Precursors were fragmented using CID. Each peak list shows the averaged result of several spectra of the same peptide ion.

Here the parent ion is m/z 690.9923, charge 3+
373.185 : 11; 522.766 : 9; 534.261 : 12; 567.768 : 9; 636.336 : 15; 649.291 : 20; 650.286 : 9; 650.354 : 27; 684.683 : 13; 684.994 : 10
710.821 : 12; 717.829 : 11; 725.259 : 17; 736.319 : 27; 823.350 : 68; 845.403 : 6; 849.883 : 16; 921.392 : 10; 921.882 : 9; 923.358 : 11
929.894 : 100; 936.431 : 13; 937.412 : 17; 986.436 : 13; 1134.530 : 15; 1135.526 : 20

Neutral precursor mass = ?
The m/z less the proton mass (1.00728), all multiplied by 3, is 2069.955 Da.

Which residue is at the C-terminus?
Arginine [R].

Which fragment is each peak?
534.26 y4 | 649.29 y5 | 736.32 y6 | 823.35 y7 | 936.43 y8 | 1134.53 y10 | 567.77 y10^2+ | 717.83 y12^2+ | 849.88 y14^2+ | 929.89 y15^2+ | 986.44 y16^2+ | 373.19 b3 | 937.41 b7 | 921.39 y15-NH3^2+ | 650.29 y5 iso1 | 921.88 y15-NH3^2+ iso1 | 1135.53 y10 iso1

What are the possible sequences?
{"VIC[Carbamidomethyl]YTHYPTISSDMVER": 0.99}

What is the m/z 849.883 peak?
m/z 849.883 corresponds to y14^2+, i.e. the last 14 residues (YTHYPTISSDMVER), charge 2+.

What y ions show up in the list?
y4, y5, y6, y7, y8, y10, y12, y14, y15 and y16.

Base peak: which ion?
m/z 929.894 is y15^2+: the last 15 residues (CYTHYPTISSDMVER), charge 2+.